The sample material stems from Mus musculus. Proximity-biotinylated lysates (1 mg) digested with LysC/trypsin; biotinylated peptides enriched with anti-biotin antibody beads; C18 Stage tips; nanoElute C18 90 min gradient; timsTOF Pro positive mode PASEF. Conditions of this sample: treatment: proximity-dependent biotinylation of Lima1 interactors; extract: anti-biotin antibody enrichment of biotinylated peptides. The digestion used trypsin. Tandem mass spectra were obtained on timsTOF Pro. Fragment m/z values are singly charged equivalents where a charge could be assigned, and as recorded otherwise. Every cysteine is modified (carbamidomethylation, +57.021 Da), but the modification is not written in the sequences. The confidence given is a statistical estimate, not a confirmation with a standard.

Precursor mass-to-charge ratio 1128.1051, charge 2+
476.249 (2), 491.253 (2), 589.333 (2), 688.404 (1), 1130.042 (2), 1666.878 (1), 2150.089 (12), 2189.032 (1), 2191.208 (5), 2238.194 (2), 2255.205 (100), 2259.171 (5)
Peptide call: SFQLIVQGAPELKPNEIM(ox)PK [0.55]
Measured neutral mass: 2254.196 Da
Peaks accounted for: {"476.249": "b4", "589.333": "b5", "688.404": "b6", "1666.878": "y15", "2255.205": "p"}